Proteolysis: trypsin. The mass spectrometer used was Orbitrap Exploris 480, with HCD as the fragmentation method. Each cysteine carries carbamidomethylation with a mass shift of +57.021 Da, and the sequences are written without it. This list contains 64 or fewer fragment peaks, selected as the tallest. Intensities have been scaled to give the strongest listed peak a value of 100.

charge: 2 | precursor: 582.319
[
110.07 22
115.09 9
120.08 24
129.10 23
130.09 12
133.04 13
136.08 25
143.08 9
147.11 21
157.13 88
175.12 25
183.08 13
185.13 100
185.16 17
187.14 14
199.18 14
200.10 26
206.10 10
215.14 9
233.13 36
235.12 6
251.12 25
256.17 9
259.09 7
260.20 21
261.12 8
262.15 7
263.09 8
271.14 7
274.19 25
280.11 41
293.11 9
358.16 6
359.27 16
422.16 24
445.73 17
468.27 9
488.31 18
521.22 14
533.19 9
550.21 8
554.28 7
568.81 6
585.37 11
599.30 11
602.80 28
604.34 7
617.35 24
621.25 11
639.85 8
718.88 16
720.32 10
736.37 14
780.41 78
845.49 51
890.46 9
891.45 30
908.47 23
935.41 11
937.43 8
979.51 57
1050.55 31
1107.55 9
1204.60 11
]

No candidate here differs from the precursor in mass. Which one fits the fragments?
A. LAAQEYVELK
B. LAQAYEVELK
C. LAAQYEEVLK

C
b and y ions with a match: 9 for A, 8 for B and 11 for C.

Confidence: very high
Marked peaks: internal AA-CO (115.09), y1-H2O (129.10), y1-NH3 (130.09), Y immonium (136.08), internal AA (143.08), y1 (147.11), a2 (157.13), b2 (185.13), internal AQ (200.10), b3 (256.17), internal EE (259.09), y2 (260.20), internal AAQ (271.14), internal YE (293.11), internal EEV (358.16), y3 (359.27), internal YEE (422.16), y7-H2O++ (445.73), y4 (488.31), internal YEEV (521.22), internal QYEE (550.21), y5 (617.35), y6 (780.41), y7-H2O (890.46), y7-NH3 (891.45), y7 (908.47), y8 (979.51), y9 (1050.55)